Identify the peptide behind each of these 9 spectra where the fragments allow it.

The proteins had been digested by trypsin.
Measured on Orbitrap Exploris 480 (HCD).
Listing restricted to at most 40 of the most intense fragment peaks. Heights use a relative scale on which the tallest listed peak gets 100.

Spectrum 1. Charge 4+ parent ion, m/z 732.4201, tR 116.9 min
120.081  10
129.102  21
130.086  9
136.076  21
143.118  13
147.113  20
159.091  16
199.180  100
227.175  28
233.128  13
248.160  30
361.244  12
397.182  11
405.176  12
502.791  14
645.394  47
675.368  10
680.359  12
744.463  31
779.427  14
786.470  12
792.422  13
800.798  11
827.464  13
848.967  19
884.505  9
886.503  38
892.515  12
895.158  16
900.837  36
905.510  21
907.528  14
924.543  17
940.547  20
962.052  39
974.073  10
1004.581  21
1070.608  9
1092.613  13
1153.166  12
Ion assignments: 129.102 a1, 130.086 y1-17, 136.076 Y immonium, 147.113 y1, 159.091 W immonium, 199.180 internal-LI-28, 227.175 internal-LI, 248.160 y2, 361.244 y3, 397.182 internal-TSAH, 502.791 y9^2, 645.394 y6, 744.463 y7, 786.470 y15^2, 827.464 b14^2, 886.503 y24^3, 905.510 b16^2, 907.528 y8, 924.543 y17^2, 962.052 b17^2, 974.073 y18^2, 1004.581 y9
Best hit: [+43.0058]-LITSAHWKVYLAARGVLPYVGNLITK [60%]; else LITSAHWK[+43.0058]VYLAARGVLPYVGNLITK [25%]
These differ only in where the modification sits.

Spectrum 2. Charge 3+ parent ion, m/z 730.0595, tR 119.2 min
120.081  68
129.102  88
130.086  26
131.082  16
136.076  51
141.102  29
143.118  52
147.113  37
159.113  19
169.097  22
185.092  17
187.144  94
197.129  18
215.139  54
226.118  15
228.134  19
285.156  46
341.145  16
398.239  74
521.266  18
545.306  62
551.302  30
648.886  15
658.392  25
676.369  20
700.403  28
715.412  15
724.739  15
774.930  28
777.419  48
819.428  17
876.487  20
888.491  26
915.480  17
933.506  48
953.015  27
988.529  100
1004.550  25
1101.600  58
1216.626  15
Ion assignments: 120.081 F immonium, 129.102 y1-18, 130.086 y1-17, 141.102 internal-PA-28, 143.118 a1, 147.113 y1, 159.113 y3^2, 169.097 internal-PA, 226.118 internal-PAG, 228.134 internal-NL, 285.156 b2, 341.145 internal-DPAG, 398.239 b3, 545.306 b4, 551.302 y11^2, 658.392 b5, 676.369 y6, 715.412 b6, 777.419 y7, 876.487 y8, 933.506 y9, 1004.550 y10, 1101.600 y11, 1216.626 y12
Best hit: [+57.0215]-LNLFIGASVDPAGVTMIDAVK [75%]

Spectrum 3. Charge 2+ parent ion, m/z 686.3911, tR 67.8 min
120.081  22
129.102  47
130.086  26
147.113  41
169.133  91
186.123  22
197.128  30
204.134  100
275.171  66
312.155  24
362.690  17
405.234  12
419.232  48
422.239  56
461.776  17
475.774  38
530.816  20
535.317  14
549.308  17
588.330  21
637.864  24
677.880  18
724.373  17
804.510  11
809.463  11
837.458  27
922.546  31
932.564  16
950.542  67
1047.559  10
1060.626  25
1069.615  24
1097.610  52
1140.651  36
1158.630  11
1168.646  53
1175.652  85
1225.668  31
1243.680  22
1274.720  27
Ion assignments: 120.081 F immonium, 129.102 y1-18, 130.086 y1-17, 147.113 y1, 169.133 a2, 186.123 y2-18, 197.128 b2, 204.134 y2, 275.171 y3, 312.155 b3, 362.690 b6^2, 419.232 b7^2, 422.239 y4, 475.774 b8^2, 530.816 y9^2, 549.308 b9^2, 588.330 y10^2, 637.864 y11^2, 677.880 p-17^2, 724.373 b6, 804.510 y7, 809.463 a7, 837.458 b7, 922.546 a8, 932.564 y8, 950.542 b8, 1060.626 y9, 1069.615 a9, 1097.610 b9, 1140.651 a10, 1158.630 y10-17, 1168.646 b10, 1175.652 y10, 1225.668 b11, 1274.720 y11
Best hit: PVDQQRLIFAGK [99%]
Matched intensity: 94%
Specificity: one end was not made by the enzyme

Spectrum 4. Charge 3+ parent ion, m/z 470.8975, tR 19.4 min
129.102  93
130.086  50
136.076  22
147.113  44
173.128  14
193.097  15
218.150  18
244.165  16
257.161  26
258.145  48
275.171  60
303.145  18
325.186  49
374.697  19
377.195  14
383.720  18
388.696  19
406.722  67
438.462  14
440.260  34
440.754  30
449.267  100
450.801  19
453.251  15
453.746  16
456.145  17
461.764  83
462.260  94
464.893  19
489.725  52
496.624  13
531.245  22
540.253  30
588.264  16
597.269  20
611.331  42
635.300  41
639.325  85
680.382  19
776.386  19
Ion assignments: 129.102 y1-18, 130.086 y1-17, 136.076 Y immonium, 147.113 y1, 193.097 a1, 218.150 y2, 377.195 b2, 388.696 b5^2, 464.893 p-18^3, 489.725 b7^2, 531.245 y5-17, 540.253 b3, 588.264 b9-18^2, 597.269 b9^2, 611.331 a4, 635.300 y6, 639.325 b4, 776.386 b5
Best hit: [+57.0215]-YRYVHSDTNAK [65%]

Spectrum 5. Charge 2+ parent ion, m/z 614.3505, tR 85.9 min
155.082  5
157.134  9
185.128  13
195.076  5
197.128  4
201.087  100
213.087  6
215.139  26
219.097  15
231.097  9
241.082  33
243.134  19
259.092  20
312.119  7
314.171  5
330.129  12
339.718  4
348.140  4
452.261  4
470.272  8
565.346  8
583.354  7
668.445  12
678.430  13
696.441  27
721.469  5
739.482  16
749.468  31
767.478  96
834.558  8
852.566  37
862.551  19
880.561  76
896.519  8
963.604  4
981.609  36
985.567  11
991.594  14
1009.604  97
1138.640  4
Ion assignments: 157.134 internal-IA-28, 185.128 internal-IA, 201.087 y2-18, 215.139 a2, 219.097 y2, 231.097 internal-EE-28, 241.082 internal-EE-18, 243.134 b2, 259.092 internal-EE, 314.171 b3, 330.129 y3-18, 339.718 b6-18^2, 348.140 y3, 452.261 b4-18, 470.272 b4, 565.346 b5-18, 583.354 b5, 668.445 a6, 678.430 b6-18, 696.441 b6, 739.482 a7, 749.468 b7-18, 767.478 b7, 852.566 a8, 862.551 b8-18, 880.561 b8, 896.519 y8-18, 981.609 a9, 985.567 y9, 991.594 b9-18, 1009.604 b9, 1138.640 b10
Best hit: EIARLLALEEA [99%]
Matched intensity: 95%
Specificity: one end was not made by the enzyme

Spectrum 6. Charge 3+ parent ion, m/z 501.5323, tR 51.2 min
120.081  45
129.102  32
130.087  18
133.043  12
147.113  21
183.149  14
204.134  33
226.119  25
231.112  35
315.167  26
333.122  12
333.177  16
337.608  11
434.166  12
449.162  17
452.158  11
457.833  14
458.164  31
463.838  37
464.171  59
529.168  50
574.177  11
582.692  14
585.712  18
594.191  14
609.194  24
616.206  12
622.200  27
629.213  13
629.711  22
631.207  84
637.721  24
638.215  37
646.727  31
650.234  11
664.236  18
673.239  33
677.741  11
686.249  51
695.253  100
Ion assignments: 129.102 y1-18, 130.087 y1-17, 147.113 y1, 183.149 a2, 204.134 y2, 315.167 y3-18, 333.177 y3, 463.838 y12^3, 464.171 y12^3 13C, 582.692 y10^2, 637.721 y11-18^2, 638.215 y11-17^2, 646.727 y11^2, 686.249 y12-18^2, 695.253 y12^2
Best hit: LPQMETEGMDEGK + a calcium ion in place of two protons (+37.947 Da) (site open) [90%]

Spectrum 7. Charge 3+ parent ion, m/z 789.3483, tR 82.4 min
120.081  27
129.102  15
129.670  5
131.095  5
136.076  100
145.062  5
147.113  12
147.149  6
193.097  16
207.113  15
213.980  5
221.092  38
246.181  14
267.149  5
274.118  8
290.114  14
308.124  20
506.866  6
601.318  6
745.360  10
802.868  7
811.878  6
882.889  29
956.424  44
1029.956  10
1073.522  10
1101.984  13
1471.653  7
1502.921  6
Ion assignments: 120.081 F immonium, 129.102 y1-18, 136.076 Y immonium, 145.062 internal-GS, 147.113 y1, 193.097 a2, 221.092 b2, 246.181 y2, 290.114 b3-18, 308.124 b3, 601.318 y11^2, 745.360 y14^2, 802.868 y15^2, 882.889 y16^2, 956.424 y17^2, 1029.956 y18^2, 1073.522 y10, 1101.984 y20^2
Best hit: YGSFFC[+57.0215]DC[+57.0215]GAKED[-18.0106]GSC[+57.0215]LALVK [35%]; else YGSFFC[+57.0215]DC[+57.0215]GAKEDGS[-18.0106]C[+57.0215]LALVK [30%]; else YGSFFC[+57.0215]DC[+57.0215]GAKE[-18.0106]DGSC[+57.0215]LALVK [20%]
These differ only in where the modification sits.

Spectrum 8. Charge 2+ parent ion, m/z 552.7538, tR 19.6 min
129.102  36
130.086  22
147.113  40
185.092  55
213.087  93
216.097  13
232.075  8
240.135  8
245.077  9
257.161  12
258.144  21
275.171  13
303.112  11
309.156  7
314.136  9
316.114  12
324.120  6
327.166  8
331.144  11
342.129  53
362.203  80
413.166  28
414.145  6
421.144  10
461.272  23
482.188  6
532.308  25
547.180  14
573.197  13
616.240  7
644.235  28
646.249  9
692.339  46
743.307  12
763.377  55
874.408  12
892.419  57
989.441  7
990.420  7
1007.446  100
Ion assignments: 129.102 y1-18, 130.086 y1-17, 147.113 y1, 185.092 a2, 213.087 b2, 216.097 internal-SQ, 232.075 internal-AC[+57.0215], 245.077 internal-DE, 257.161 y2-18, 258.144 y2-17, 275.171 y2, 303.112 internal-AC[+57.0215]A, 314.136 a3, 316.114 internal-DEA, 324.120 b3-18, 331.144 internal-C[+57.0215]AV, 342.129 b3, 362.203 y3, 413.166 b4, 461.272 y4, 532.308 y5, 573.197 b5, 616.240 a6, 644.235 b6, 692.339 y6, 743.307 b7, 763.377 y7, 874.408 y8-18, 892.419 y8, 989.441 y9-18, 990.420 y9-17, 1007.446 y9
Best hit: PDEAC[+57.0215]AVSQK [99%]
Matched intensity: 93%
Specificity: one end was not made by the enzyme

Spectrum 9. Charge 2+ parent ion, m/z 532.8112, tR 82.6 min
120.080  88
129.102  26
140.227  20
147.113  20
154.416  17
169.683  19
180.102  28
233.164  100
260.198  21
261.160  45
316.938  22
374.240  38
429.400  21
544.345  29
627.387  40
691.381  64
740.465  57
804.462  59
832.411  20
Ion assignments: 120.080 F immonium, 129.102 y1-18, 147.113 y1, 233.164 a2, 260.198 y2, 261.160 b2, 374.240 b3, 544.345 y5, 627.387 b6-64, 691.381 b6, 740.465 y7-64, 804.462 y7
Best hit: LFLM[+15.9949]AVNIK [99%]
Matched intensity: 80%
Specificity: one end was not made by the enzyme